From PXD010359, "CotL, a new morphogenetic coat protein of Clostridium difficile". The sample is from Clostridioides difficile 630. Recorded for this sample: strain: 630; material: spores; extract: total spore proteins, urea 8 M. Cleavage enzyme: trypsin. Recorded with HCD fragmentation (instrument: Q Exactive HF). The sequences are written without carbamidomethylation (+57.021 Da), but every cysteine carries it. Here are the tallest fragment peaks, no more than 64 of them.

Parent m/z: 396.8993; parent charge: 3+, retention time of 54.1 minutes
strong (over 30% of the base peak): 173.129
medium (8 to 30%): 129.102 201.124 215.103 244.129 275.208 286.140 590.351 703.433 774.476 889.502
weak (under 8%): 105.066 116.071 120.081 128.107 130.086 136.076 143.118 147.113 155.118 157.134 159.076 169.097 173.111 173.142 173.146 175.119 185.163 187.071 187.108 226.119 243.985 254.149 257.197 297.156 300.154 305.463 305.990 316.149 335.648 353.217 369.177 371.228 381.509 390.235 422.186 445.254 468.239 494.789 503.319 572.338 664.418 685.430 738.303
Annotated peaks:
* 129.10 = y1-H2O
* 130.09 = y1-NH3
* 147.11 = y1
* 159.08 = internal DA-CO
* 173.13 = a2
* 187.07 = internal DA
* 187.11 = y3-NH3^2+
* 201.12 = b2
* 215.10 = internal VD
* 244.13 = internal DK
* 257.20 = y2-H2O
* 275.21 = y2
* 286.14 = internal VDA
* 300.15 = internal DAI
* 316.15 = internal SLD
* 390.24 = y3
* 445.25 = y8^2+
* 494.79 = y9^2+
* 503.32 = y4
* 572.34 = y5-H2O
* 590.35 = y5
* 685.43 = y6-H2O
* 703.43 = y6
* 774.48 = y7
* 889.50 = y8
Top candidate: SIVDAISLDKK [99%]
Error: -0.1 ppm
Taxon: Clostridioides difficile
Observed mass: 1187.676 Da
Order taken from the database: S1-I2